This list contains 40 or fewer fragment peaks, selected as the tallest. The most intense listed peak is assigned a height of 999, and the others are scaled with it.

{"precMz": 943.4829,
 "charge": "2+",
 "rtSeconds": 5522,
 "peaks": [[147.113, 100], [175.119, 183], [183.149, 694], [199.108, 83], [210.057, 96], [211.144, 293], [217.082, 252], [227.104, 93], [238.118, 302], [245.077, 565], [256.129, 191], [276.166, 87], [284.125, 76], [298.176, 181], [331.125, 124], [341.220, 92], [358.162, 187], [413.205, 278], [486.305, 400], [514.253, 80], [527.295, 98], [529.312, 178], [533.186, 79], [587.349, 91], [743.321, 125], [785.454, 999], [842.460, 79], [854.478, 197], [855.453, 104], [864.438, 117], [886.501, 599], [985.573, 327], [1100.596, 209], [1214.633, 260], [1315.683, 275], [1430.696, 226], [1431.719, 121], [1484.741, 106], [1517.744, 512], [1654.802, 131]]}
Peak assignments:
* 175.119 = y1 +R
* 276.166 = y2 +T
* 486.305 = y4 +PI
* 587.349 = y5 +T
* 785.454 = y7 +PT
* 886.501 = y8 +T
* 985.573 = y9 +V
* 1100.596 = y10 +D
* 1214.633 = y11 +N
* 1315.683 = y12 +T
* 1430.696 = y13 +D
* 1517.744 = y14 +S
* 864.438 = y16²⁺ +PI
* 256.129 = b3 +GTP
* 238.118 = b3-H2O
* 183.149 = PI-CO internal
* 199.108 = TP internal
* 211.144 = PI internal
* 217.082 = DT internal
* 298.176 = PIS internal
* 331.125 = DTN internal
* 413.205 = PISD internal
* 514.253 = PISDT internal
Hits: {"GTPISDTNDVTPTTPITR": 0.99}
PTMs: none
Precursor mass error: +4.4 ppm
Intensity explained: 74%
Cleavages seen: 14 of 17
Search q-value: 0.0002
Protein's organism: Caenorhabditis elegans
Observed mass: 1884.951 Da
Residues the ladder does not order: G1-T2, P12-T13, P15-I16

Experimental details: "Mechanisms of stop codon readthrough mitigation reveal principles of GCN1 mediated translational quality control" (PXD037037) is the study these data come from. The study covers Caenorhabditis elegans and Homo sapiens. The protease here was trypsin. Acquisition: HCD on Q Exactive HF.